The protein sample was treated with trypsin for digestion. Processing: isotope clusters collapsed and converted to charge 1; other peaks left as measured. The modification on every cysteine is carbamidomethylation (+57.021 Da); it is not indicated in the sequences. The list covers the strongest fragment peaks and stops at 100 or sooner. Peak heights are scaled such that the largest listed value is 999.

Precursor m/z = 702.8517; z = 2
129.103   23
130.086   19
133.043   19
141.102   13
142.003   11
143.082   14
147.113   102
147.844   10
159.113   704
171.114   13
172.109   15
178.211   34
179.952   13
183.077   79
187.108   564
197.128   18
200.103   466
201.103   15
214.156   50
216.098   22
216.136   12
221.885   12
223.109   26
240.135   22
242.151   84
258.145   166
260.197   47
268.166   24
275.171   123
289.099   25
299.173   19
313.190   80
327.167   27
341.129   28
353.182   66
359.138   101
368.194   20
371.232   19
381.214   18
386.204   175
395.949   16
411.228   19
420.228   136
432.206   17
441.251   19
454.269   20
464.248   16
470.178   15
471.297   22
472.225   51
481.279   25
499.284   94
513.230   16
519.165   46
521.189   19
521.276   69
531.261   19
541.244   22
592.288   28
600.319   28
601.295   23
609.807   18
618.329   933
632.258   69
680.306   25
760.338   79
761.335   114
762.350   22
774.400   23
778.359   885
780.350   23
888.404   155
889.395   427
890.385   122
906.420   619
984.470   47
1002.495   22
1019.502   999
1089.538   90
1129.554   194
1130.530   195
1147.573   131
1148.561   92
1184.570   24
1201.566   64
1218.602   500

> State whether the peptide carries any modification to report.
None.

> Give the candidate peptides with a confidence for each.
{"SVAQLQCPTCIK": 0.99}

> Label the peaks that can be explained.
1019.50	y8
618.33	y5
778.36	y6
159.11	a2
906.42	y7
187.11	b2
1218.60	y10
200.10	int. AQ
889.40	y7-NH3
1130.53	y9-NH3
1129.55	y9-H2O
386.20	b4
258.15	b3
888.40	y7-H2O
420.23	y3
761.34	y6-NH3
147.11	y1
359.14	int. CPT
499.28	b5
242.15	int. QL
313.19	int. AQL
521.28	y4
1201.57	y10-NH3
472.23	int. PTCI
214.16	int. QL-CO
260.20	y2
600.32	y5-H2O
341.13	int. CPT-H2O
481.28	b5-H2O
289.10	int. QC
129.10	y1-H2O
240.14	b3-H2O
471.30	a5
368.19	b4-H2O
130.09	y1-NH3
133.04	imm(C(cam))
299.17	int. VAQ
609.81	y10 2+
172.11	int. AQ-CO
171.11	int. VA

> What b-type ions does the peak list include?
b2, b3, b4 and b5.